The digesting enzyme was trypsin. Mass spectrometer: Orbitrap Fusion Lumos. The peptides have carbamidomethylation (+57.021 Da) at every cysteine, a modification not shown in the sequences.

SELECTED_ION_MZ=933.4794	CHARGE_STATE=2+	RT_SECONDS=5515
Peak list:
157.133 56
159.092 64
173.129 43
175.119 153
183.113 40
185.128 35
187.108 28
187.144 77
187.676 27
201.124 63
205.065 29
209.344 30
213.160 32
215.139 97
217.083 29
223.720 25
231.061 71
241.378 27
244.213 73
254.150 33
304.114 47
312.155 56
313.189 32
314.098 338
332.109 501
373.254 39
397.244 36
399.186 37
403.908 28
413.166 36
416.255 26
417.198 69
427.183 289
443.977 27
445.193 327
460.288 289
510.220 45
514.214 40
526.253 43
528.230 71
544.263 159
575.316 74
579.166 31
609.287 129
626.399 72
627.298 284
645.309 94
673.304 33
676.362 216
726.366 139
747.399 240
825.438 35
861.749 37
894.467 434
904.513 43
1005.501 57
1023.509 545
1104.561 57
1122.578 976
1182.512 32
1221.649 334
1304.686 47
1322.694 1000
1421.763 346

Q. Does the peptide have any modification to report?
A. Modifications to report: none.

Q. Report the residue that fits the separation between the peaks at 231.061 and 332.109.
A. Gap of 101.048 observed, consistent with residue mass 101.048 for threonine (T).

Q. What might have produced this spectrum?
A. DDTLVTVVEFATDSVVR 99%

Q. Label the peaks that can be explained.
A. {"y1+": 175.12, "y3+": 373.25, "y4+": 460.29, "y5+": 575.32, "y6+": 676.36, "y7+": 747.40, "y8+": 894.47, "y9+": 1023.51, "y10+": 1122.58, "y11+": 1221.65, "y12+": 1322.69, "y13+": 1421.76, "b2+": 231.06, "b3+": 332.11, "b4+": 445.19, "b5+": 544.26, "b6+": 645.31, "y9-H2O+": 1005.50, "y10-H2O+": 1104.56, "y12-H2O+": 1304.69, "b3-H2O+": 314.10, "b4-H2O+": 427.18, "b5-H2O+": 526.25, "b6-H2O+": 627.30, "b7-H2O+": 726.37, "b8-H2O+": 825.44, "a3+": 304.11, "a4+": 417.20, "internal VT-CO": 173.13, "internal VT-H2O": 183.11, "internal SV": 187.11, "internal TL-CO": 187.14, "internal VT": 201.12, "internal LV": 213.16, "internal TL": 215.14, "internal DT": 217.08}

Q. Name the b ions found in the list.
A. b2, b3, b4, b5 and b6.

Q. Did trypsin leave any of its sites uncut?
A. Missed cleavages: none.

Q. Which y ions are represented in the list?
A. y1, y3, y4, y5, y6, y7, y8, y9, y10, y11, y12 and y13.

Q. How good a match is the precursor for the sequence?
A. By calculation the m/z is 933.4782, which means an error of +1.3 ppm.